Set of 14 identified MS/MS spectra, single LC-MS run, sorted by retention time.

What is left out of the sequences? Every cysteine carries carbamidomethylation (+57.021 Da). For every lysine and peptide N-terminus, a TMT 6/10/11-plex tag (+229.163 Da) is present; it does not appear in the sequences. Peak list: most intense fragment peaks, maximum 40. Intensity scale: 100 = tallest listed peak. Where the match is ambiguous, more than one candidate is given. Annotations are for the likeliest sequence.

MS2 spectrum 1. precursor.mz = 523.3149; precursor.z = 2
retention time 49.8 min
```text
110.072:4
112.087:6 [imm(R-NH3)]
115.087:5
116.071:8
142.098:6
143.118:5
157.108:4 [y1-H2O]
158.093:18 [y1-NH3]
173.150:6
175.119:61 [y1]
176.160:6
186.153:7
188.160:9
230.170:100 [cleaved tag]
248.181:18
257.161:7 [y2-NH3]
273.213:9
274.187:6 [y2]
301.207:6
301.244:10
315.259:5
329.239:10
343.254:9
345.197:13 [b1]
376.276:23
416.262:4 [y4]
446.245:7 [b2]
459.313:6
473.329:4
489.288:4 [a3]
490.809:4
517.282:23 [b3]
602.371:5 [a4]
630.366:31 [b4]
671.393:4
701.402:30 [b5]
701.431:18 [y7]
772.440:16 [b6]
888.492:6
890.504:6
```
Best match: DTALAAVR
Probability: 0.99
Could also be: none

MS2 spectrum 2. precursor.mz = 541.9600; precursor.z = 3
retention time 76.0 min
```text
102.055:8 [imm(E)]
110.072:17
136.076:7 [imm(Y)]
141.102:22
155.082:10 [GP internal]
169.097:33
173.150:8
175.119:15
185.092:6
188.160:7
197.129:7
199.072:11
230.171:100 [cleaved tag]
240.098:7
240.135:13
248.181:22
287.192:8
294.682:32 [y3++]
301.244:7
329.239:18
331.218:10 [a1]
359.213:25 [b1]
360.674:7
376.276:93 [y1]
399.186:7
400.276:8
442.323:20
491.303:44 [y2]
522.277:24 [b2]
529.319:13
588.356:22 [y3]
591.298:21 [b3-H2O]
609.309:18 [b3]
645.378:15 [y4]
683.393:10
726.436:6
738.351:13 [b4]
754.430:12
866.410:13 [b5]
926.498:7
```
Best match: EYSEQLGPDK
Probability: 0.99
Could also be: none

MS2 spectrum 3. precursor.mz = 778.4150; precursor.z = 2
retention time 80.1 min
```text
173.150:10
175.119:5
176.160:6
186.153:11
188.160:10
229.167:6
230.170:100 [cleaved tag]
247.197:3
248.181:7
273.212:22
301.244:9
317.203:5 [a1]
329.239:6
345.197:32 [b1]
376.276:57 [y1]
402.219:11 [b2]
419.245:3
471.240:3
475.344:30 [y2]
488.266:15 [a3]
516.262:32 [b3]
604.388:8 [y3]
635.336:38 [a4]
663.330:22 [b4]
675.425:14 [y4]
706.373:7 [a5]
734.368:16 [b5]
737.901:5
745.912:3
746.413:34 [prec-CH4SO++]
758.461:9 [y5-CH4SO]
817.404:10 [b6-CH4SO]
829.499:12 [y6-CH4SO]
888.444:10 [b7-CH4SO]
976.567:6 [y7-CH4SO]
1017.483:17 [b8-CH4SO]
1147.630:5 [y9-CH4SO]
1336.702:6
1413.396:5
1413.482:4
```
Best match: DGNFAM[Oxidation]AEVK
Probability: 0.99
Could also be: none

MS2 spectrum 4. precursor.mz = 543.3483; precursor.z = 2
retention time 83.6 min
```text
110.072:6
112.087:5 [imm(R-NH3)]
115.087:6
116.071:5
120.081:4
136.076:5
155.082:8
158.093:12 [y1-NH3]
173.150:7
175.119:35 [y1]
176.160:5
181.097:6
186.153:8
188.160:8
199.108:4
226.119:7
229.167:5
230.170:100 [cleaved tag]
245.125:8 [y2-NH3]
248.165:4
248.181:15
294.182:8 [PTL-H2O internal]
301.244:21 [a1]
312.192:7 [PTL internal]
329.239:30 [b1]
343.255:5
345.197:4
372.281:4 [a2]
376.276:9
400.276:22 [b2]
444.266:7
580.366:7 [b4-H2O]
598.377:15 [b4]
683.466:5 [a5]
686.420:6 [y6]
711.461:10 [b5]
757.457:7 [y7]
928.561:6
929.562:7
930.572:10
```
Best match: VAPTLISR
Probability: 0.99
Could also be: none

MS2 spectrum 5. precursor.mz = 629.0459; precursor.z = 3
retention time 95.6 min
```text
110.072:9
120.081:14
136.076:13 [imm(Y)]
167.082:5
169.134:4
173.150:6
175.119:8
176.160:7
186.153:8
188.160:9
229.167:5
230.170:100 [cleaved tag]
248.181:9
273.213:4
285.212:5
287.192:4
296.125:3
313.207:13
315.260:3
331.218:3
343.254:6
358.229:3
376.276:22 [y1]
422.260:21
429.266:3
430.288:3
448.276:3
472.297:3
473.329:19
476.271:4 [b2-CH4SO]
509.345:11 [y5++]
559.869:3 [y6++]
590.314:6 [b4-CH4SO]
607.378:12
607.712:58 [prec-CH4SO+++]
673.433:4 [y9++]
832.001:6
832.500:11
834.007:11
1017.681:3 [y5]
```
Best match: M[Oxidation]YGGLTGLNKK
Probability: 0.90
Could also be: none

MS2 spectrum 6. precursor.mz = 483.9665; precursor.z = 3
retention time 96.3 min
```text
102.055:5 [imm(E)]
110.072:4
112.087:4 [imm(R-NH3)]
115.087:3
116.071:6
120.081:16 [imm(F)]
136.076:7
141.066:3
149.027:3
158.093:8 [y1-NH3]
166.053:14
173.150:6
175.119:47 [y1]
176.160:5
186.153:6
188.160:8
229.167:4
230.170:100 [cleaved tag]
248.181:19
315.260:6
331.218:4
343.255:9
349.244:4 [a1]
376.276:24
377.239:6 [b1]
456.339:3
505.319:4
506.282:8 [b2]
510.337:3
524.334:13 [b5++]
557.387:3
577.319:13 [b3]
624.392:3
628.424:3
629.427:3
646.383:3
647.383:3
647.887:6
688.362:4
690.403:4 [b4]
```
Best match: FEALKVER
Probability: 0.99
Could also be: none

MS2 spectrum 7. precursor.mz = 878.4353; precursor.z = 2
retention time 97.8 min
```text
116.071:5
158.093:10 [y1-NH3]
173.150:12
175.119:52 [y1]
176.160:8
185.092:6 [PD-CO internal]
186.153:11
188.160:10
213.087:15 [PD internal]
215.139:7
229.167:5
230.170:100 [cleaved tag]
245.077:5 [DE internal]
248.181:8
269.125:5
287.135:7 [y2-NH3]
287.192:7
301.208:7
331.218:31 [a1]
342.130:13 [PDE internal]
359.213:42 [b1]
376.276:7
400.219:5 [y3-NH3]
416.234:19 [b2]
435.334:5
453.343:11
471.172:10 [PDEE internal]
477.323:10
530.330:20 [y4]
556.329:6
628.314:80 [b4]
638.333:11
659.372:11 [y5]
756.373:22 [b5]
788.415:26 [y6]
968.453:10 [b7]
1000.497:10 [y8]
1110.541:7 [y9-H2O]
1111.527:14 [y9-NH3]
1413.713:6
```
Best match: EGPDQPDEELLER
Probability: 0.99
Could also be: none

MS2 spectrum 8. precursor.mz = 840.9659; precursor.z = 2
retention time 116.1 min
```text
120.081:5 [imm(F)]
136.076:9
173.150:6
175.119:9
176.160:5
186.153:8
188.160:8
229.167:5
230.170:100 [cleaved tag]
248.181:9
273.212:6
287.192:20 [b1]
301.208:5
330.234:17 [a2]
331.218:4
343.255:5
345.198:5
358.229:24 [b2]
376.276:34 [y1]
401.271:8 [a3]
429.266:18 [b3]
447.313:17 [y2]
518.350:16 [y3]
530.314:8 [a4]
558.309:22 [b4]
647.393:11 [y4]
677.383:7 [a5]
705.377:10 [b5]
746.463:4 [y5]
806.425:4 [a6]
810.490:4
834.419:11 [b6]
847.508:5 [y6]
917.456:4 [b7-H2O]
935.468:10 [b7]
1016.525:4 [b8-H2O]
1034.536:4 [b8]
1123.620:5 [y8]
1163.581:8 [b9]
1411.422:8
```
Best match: GAAEFETVEAAK
Probability: 0.99
Could also be: none

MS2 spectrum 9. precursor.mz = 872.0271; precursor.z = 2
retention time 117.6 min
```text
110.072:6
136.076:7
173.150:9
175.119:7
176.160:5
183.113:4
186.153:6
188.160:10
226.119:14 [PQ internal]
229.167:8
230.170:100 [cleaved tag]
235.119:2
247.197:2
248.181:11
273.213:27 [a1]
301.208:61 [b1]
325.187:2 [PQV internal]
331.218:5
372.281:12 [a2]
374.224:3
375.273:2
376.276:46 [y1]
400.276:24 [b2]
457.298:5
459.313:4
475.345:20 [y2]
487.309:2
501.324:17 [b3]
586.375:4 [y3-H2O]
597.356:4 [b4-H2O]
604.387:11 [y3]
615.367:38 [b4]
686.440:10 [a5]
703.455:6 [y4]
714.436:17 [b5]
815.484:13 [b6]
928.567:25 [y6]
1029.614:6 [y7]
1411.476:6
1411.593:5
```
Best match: AVTNVTPQVEVK
Probability: 0.99
Could also be: none

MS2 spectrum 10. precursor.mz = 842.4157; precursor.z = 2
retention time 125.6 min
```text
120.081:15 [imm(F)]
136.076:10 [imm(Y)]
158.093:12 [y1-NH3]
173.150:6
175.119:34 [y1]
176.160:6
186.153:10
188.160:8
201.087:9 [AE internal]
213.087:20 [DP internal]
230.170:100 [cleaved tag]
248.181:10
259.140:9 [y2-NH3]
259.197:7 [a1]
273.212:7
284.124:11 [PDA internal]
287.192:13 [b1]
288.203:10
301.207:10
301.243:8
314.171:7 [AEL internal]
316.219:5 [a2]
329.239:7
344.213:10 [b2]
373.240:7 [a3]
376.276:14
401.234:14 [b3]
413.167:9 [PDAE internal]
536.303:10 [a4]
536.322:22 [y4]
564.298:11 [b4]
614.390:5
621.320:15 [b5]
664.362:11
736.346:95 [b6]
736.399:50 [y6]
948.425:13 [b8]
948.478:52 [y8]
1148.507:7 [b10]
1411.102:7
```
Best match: GGGYGDPDAELFTR
Probability: 0.99
Could also be: none

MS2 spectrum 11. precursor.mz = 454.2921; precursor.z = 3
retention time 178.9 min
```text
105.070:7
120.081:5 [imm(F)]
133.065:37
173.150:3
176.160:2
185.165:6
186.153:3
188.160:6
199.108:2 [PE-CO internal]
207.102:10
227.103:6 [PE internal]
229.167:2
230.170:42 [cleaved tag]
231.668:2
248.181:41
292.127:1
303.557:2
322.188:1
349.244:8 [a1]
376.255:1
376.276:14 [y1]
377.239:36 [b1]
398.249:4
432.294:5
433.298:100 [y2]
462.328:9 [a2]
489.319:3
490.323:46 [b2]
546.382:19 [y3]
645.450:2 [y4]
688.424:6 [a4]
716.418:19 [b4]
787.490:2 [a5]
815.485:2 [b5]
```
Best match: FIPEVIGK
Probability: 0.99
Could also be: none

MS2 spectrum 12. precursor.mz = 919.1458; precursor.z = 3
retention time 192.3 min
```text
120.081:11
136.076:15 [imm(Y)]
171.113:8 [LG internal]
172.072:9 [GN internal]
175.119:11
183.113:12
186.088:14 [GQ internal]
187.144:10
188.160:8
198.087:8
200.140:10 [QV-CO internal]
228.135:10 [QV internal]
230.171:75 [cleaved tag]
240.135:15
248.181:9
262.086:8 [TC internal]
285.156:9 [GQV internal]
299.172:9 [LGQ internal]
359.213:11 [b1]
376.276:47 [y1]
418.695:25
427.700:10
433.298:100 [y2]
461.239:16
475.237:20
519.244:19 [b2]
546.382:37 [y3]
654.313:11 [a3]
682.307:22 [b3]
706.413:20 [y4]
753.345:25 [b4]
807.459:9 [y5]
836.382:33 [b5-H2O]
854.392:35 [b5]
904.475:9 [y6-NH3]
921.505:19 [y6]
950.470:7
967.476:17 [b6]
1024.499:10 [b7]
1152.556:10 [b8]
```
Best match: ECYATLGQVGNIDAINTCLGK
Probability: 0.99
Could also be: none

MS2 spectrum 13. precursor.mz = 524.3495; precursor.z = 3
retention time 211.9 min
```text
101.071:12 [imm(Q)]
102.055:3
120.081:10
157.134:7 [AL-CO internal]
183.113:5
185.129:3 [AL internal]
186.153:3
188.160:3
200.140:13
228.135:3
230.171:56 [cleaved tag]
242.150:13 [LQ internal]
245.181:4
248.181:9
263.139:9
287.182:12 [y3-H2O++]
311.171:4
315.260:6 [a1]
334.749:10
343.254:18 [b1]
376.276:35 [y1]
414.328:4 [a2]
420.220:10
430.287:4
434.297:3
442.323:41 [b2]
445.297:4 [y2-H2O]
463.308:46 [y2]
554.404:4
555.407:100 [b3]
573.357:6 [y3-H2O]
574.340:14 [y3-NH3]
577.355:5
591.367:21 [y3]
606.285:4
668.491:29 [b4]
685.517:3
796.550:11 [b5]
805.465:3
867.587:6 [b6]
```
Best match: LVLLQALQSK
Probability: 0.99
Could also be: none

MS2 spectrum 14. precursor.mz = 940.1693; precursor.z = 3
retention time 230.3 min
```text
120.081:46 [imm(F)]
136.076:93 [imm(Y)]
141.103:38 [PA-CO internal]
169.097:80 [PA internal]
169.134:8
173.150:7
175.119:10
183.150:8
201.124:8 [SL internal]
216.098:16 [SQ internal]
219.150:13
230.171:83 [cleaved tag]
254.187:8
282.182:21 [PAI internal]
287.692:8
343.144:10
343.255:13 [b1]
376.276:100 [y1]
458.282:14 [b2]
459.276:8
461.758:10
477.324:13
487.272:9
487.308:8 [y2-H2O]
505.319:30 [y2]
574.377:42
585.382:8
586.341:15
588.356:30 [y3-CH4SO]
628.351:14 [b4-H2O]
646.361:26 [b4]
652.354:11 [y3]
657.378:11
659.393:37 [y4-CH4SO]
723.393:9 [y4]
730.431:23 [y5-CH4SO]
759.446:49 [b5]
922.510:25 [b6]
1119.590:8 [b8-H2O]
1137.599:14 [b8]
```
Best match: LDSTLYSQPAIFVCSLAAM[Oxidation]EK
Probability: 0.99
Could also be: none

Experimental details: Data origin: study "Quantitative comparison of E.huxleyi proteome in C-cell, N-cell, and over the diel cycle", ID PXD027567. Sampled organism(s): Emiliania huxleyi. The enzyme used for digestion was trypsin. MS2 spectra: HCD, acquired on Q Exactive HF.